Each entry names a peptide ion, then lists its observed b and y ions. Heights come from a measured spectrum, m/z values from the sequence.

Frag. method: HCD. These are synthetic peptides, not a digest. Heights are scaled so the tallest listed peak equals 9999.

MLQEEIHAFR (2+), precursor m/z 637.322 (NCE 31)
175.119 (2168) <y1>
245.132 (2580) <b2>
322.187 (2317) <y2>
373.190 (2095) <b3>
393.224 (4143) <y3>
451.230 (490) <y7^2>
502.233 (815) <b4>
515.259 (2580) <y8^2>
530.283 (7372) <y4>
571.801 (2922) <y9^2>
631.276 (1148) <b5>
643.367 (4736) <y5>
744.360 (399) <b6>
772.410 (5795) <y6>
881.419 (415) <b7>
901.453 (9999) <y7>
952.456 (523) <b8>
1029.511 (8354) <y8>
1099.524 (183) <b9>
1142.595 (1142) <y9>

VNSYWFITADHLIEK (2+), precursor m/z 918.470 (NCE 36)
147.113 (2051) <y1>
214.119 (9999) <b2>
276.155 (1728) <y2>
301.151 (8476) <b3>
389.239 (1970) <y3>
502.324 (1803) <y4>
639.382 (5761) <y5>
650.293 (904) <b5>
754.409 (1683) <y6>
825.446 (2090) <y7>
926.494 (4831) <y8>
1039.578 (2481) <y9>
1186.647 (3796) <y10>
1372.726 (1732) <y11>

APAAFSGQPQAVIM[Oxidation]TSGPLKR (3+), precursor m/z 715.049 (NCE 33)
169.097 (7284) <b2>
175.119 (3884) <y1>
240.134 (9999) <b3>
311.171 (4209) <b4>
379.730 (661) <y7^2>
453.247 (1304) <y8^2>
458.240 (1975) <b5>
509.789 (2243) <y9^2>
513.351 (1121) <y4>
559.324 (515) <y10^2>
570.372 (2301) <y5>
602.293 (866) <b7>
657.404 (2988) <y6>
707.398 (9774) <y13^2>
730.352 (6186) <b8>
758.452 (5873) <y7>
799.938 (1732) <y15^2>
843.454 (4301) <y16^2>
905.487 (5522) <y8>
916.988 (1999) <y17^2>
952.507 (1656) <y18^2>
955.463 (1130) <b10>
988.025 (1721) <y19^2>
1018.571 (5663) <y9>
1026.500 (2052) <b11>
1117.640 (1908) <y10>
1125.569 (859) <b12>
1188.677 (1680) <y11>
1413.788 (2578) <y13>

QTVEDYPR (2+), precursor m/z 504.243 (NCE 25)
175.119 (632) <y1>
230.114 (1780) <b2>
272.172 (4494) <y2>
329.182 (354) <b3>
340.156 (387) <y5^2>
389.690 (1966) <y6^2>
435.235 (6425) <y3>
440.214 (568) <y7^2>
458.225 (149) <b4>
550.262 (7450) <y4>
573.251 (87) <b5>
679.305 (9999) <y5>
778.373 (6215) <y6>
879.421 (1241) <y7>

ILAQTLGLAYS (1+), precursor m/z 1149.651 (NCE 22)
227.175 (41) <b2>
298.213 (69) <b3>
426.271 (332) <b4>
453.234 (53) <y4>
510.256 (112) <y5>
527.319 (1517) <b5>
623.340 (1091) <y6>
640.403 (3061) <b6>
697.424 (3518) <b7>
724.388 (1271) <y7>
810.508 (5932) <b8>
852.446 (699) <y8>
881.545 (9999) <b9>
923.483 (675) <y9>
1044.609 (6420) <b10>

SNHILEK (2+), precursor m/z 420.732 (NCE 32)
147.113 (7455) <y1>
202.082 (1550) <b2>
276.155 (2949) <y2>
320.195 (4462) <y5^2>
339.141 (9999) <b3>
377.216 (1489) <y6^2>
389.239 (4060) <y3>
452.225 (5019) <b4>
502.324 (3420) <y4>
565.309 (2085) <b5>
639.382 (3025) <y5>
694.352 (778) <b6>
753.425 (115) <y6>

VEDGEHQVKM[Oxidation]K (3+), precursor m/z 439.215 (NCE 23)
147.113 (244) <y1>
229.118 (2312) <b2>
393.718 (574) <y6^2>
486.750 (1248) <y8^2>
544.264 (9999) <y9^2>
608.785 (6274) <y10^2>

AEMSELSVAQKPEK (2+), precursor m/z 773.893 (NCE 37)
147.113 (1876) <y1>
201.087 (9999) <b2>
276.155 (923) <y2>
332.127 (1473) <b3>
373.208 (8959) <y3>
400.237 (100) <y7^2>
419.159 (1097) <b4>
443.753 (155) <y8^2>
500.295 (556) <y9^2>
501.303 (4336) <y4>
548.202 (627) <b5>
608.333 (473) <y11^2>
629.362 (1255) <y5>
661.286 (369) <b6>
673.853 (452) <y12^2>
700.399 (4826) <y6>
799.467 (2820) <y7>
886.499 (6562) <y8>
999.583 (3203) <y9>
1128.626 (1179) <y10>
1215.658 (2055) <y11>
1346.698 (620) <y12>

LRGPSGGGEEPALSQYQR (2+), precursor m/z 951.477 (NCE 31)
175.119 (4113) <y1>
270.192 (2942) <b2>
303.178 (576) <y2>
327.214 (885) <b3>
466.241 (914) <y3>
511.299 (382) <b5>
554.773 (544) <b12^2>
568.320 (395) <b6>
594.299 (632) <y4>
611.315 (569) <b13^2>
681.331 (2058) <y5>
682.363 (449) <b8>
788.374 (773) <y15^2>
794.416 (860) <y6>
800.392 (433) <b16^2>
811.406 (2695) <b9>
816.884 (1844) <y16^2>
865.453 (365) <y7>
894.935 (405) <y17^2>
940.448 (7792) <b10>
962.505 (9999) <y8>
1091.548 (3430) <y9>
1108.538 (1833) <b12>
1221.622 (2146) <b13>
1308.654 (1017) <b14>
1334.634 (961) <y12>
1391.655 (1284) <y13>
1436.713 (1189) <b15>
1478.687 (652) <y14>
1575.740 (827) <y15>
1599.776 (873) <b16>
1632.761 (4162) <y16>
1727.835 (1893) <b17>

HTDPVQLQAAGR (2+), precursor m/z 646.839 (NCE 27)
175.119 (234) <y1>
232.140 (227) <y2>
239.114 (5727) <b2>
303.178 (289) <y3>
354.141 (5566) <b3>
374.215 (470) <y4>
451.194 (71) <b4>
470.272 (1199) <y9^2>
495.754 (83) <b9^2>
502.273 (632) <y5>
527.786 (253) <y10^2>
550.262 (422) <b5>
578.309 (242) <y11^2>
615.357 (836) <y6>
678.321 (387) <b6>
743.416 (1016) <y7>
791.405 (298) <b7>
842.484 (273) <y8>
919.463 (220) <b8>
939.537 (9999) <y9>
990.500 (173) <b9>
1054.564 (6044) <y10>
1061.537 (151) <b10>
1118.559 (121) <b11>
1155.612 (2925) <y11>

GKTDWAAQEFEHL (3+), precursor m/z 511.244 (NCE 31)
132.102 (1776) <y1>
186.124 (2223) <b2>
269.161 (9999) <y2>
273.140 (898) <y4^2>
287.171 (408) <b3>
294.642 (387) <b5^2>
330.161 (2037) <b6^2>
365.680 (1191) <b7^2>
398.203 (3225) <y3>
401.690 (994) <y6^2>
402.198 (2695) <b4>
429.709 (188) <b8^2>
437.209 (485) <y7^2>
545.272 (5805) <y4>
588.278 (3767) <b5>
659.315 (8881) <b6>
674.314 (8383) <y5>
730.352 (3571) <b7>
802.373 (3208) <y6>
858.410 (748) <b8>
873.410 (3000) <y7>
944.447 (425) <y8>
987.453 (288) <b9>

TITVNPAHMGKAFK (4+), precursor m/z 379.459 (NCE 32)
147.113 (8378) <y1>
183.113 (1400) <y3^2>
215.139 (6303) <b2>
294.181 (4038) <y2>
316.187 (1666) <b3>
341.191 (367) <y6^2>
365.218 (2832) <y3>
409.721 (7753) <y7^2>
445.239 (4152) <y8^2>
493.766 (9999) <y9^2>
550.335 (5419) <y5>
550.787 (3847) <y10^2>
626.351 (453) <b6>
681.375 (7255) <y6>
818.434 (6874) <y7>
889.471 (2942) <y8>
986.524 (1717) <y9>

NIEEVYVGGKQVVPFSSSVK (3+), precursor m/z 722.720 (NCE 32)
147.113 (1898) <y1>
228.134 (2895) <b2>
246.181 (305) <y2>
333.213 (253) <y3>
357.177 (991) <b3>
376.203 (997) <y7^2>
420.245 (624) <y4>
486.219 (835) <b4>
507.277 (908) <y5>
585.288 (289) <b5>
654.346 (366) <y6>
660.370 (989) <y13^2>
709.904 (712) <y14^2>
748.351 (246) <b6>
751.398 (9999) <y7>
791.435 (2113) <y15^2>
840.970 (1703) <y16^2>
850.467 (1795) <y8>
905.491 (2036) <y17^2>
949.535 (1262) <y9>
960.989 (1230) <b18^2>
970.012 (6796) <y18^2>
1077.594 (1209) <y10>
1089.557 (662) <b10>
1217.616 (354) <b11>
1319.732 (1638) <y13>

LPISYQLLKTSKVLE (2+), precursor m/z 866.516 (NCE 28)
148.060 (181) <y1>
211.144 (1594) <b2>
261.145 (581) <y2>
324.228 (857) <b3>
360.213 (204) <y3>
411.260 (670) <b4>
488.308 (351) <y4>
574.324 (465) <b5>
575.340 (590) <y5>
622.866 (115) <b11^2>
661.390 (115) <y11^2>
676.388 (842) <y6>
686.914 (2951) <b12^2>
702.382 (1249) <b6>
704.906 (908) <y12^2>
736.448 (9999) <b13^2>
761.448 (543) <y13^2>
792.990 (8378) <b14^2>
804.483 (1344) <y7>
809.974 (2844) <y14^2>
815.466 (1006) <b7>
917.567 (849) <y8>
928.550 (705) <b8>
1030.651 (764) <y9>
1056.645 (511) <b9>
1157.693 (302) <b10>
1158.709 (696) <y10>
1244.725 (283) <b11>
1321.773 (454) <y11>
1372.820 (333) <b12>
1408.805 (749) <y12>
1471.888 (232) <b13>
1521.889 (388) <y13>